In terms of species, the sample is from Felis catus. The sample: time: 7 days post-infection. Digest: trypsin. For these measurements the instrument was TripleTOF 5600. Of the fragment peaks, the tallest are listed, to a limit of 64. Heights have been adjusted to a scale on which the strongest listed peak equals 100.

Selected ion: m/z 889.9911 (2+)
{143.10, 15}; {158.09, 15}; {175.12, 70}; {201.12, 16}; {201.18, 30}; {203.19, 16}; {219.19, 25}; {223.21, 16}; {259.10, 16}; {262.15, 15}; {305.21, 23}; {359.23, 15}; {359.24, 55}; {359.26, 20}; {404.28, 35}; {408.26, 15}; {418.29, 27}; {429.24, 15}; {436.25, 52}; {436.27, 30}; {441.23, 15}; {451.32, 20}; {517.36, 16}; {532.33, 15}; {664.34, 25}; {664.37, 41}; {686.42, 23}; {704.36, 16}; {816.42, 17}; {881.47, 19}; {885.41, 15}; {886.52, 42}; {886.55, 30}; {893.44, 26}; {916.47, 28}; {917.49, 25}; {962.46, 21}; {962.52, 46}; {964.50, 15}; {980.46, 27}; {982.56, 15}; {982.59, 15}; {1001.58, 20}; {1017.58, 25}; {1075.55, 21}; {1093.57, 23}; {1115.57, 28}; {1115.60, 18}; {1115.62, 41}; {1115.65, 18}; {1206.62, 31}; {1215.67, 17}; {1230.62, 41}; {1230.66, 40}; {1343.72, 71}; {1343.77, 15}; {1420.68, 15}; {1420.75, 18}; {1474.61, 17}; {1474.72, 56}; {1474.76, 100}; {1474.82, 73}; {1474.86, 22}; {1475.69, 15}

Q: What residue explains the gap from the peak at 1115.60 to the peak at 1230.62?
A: The observed gap, 115.02, agrees with the residue mass of aspartate (D), 115.03.

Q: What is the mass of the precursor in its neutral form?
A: Using (m/z − 1.00728) × 2, the mass is 1777.968 Da.

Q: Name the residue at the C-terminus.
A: Arginine, i.e. R.

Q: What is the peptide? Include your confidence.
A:
  (+304.21)-MLDNDSILVDAIR (0.99)

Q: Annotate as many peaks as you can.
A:
y1-NH3	158.09
y1	175.12
int(SI)	201.12
cleaved tag	305.21
y3	359.24
a1	408.26
int(DSIL)	429.24
b1	436.25
b3	664.37
y6	686.42
precursor-NH3(2+)	881.47
y8	886.52
b5	893.44
b6-H2O	962.46
b6	980.46
b7-H2O	1075.55
b7	1093.57
y10	1115.60
b8	1206.62
y11	1230.62
y12	1343.72
b10	1420.75
b11-NH3	1474.76

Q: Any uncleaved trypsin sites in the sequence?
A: Zero.

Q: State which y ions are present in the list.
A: y1, y3, y6, y8, y10, y11 and y12.

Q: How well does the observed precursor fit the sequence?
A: The mass error is +7.1 ppm, as the calculated m/z is 889.9848.

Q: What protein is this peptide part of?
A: CCR4-NOT transcription complex subunit 3 (CNOT3, A0ABI8ANE8), residues 189 to 201.